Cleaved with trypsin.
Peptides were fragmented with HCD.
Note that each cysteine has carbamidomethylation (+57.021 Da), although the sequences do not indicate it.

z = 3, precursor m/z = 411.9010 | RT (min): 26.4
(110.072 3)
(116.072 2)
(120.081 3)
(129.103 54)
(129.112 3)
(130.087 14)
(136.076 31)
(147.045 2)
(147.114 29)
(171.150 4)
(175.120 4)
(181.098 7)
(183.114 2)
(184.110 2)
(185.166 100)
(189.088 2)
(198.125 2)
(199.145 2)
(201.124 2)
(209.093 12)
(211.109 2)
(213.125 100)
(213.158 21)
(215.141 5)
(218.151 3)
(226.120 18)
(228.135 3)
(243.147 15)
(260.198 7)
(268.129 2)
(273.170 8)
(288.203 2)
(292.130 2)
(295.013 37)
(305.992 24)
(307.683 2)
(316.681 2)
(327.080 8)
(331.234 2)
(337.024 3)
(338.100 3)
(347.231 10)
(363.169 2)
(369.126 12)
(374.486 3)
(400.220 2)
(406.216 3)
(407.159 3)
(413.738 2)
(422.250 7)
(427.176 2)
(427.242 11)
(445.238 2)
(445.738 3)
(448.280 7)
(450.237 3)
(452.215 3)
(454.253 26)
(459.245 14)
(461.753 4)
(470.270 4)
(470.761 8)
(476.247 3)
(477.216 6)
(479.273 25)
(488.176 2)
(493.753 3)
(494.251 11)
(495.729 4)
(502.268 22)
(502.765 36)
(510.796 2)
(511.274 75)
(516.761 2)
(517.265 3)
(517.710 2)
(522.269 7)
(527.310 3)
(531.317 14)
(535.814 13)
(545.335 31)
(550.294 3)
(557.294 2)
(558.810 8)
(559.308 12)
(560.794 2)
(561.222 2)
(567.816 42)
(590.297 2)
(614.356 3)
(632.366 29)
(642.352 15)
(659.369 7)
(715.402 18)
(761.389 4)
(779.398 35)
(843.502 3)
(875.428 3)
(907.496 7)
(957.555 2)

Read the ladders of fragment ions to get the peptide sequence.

The neutral mass calculated from the precursor m/z 411.9010 and charge 3+ is 1232.681 Da.

y series from the C-terminal end, starting value H2O + H+ (19.018):
y1 147.114: +128.096 = K
y2 260.198: +113.084 = L/I
y3 347.231: +87.033 = S
y4 448.280: +101.049 = T
y5 545.335: +97.055 = P
y6 632.366: +87.031 = S
y7 779.398: +147.032 = M(+15.99)
y8 907.496: +128.098 = K
Spacing between the final y ion and MH+: 326.19 = a stretch of undetermined residues

Together the steps give (326.19 Da)KM(+15.99)SPTSLK, with each open stretch written as its mass. L is written for L/I.

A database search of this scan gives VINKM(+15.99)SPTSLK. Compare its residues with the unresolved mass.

- VIN: calculated 326.195, observed 326.19
Total: 1232.680 Da calculated, 1232.681 Da from the precursor.

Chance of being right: 99%
Labelled peaks: {"185.166": "a2", "511.274": "y9^2", "129.103": "y1-H2O", "567.816": "y10^2", "502.765": "y9-NH3^2", "779.398": "y7", "545.335": "y5", "147.114": "y1", "632.366": "y6", "454.253": "y8^2", "479.273": "y9-CH4SO^2", "502.268": "y9-H2O^2", "213.158": "b2", "715.402": "y7-CH4SO", "243.147": "int(NK)", "130.087": "y1-NH3", "535.814": "y10-CH4SO^2", "559.308": "y10-NH3^2", "347.231": "y3", "273.170": "y5^2", "558.810": "y10-H2O^2", "448.280": "y4", "422.250": "y8-CH4SO^2", "907.496": "y8", "260.198": "y2", "477.216": "int(NKM(+15.99)S)", "761.389": "y7-H2O", "228.135": "int(IN)", "445.738": "y8-NH3^2", "843.502": "y8-CH4SO", "614.356": "y6-H2O", "189.088": "int(TS)", "183.114": "int(SL-H2O)", "201.124": "int(SL)", "307.683": "y6-H2O^2", "363.169": "int(KM(+15.99)S)"}